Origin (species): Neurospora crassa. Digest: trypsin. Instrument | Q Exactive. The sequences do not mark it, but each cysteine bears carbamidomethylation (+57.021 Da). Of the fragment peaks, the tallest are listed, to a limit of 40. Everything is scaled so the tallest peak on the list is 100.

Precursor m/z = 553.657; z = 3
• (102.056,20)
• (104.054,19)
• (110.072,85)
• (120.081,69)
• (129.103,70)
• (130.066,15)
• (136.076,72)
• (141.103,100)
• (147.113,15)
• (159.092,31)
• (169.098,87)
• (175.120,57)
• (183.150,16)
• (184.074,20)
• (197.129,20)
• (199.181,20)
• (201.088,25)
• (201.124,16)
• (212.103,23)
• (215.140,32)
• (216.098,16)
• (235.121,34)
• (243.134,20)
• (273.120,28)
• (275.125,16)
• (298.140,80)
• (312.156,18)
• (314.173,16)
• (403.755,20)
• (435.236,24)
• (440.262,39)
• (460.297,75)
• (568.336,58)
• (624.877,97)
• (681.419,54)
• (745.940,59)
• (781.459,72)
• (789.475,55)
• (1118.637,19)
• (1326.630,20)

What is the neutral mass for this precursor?
The neutral mass is 1657.949 Da, from (m/z − 1.00728) × 3.

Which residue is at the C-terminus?
R, that is, arginine.

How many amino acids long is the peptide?
Length: 15 residues.

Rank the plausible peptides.
PAEILSELPLRPAPR 0.99

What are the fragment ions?
102.056 = imm E, 141.103 = a2, 169.098 = b2, 175.120 = y1, 201.088 = int AE, 201.124 = int LS, 215.140 = int EI-CO, 243.134 = int EI, 298.140 = b3, 314.173 = int AEI, 403.755 = y7++, 440.262 = y4, 460.297 = y8++, 568.336 = y10++, 624.877 = y11++, 681.419 = y12++, 745.940 = y13++, 781.459 = y14++, 789.475 = y7-NH3, 1118.637 = y10-NH3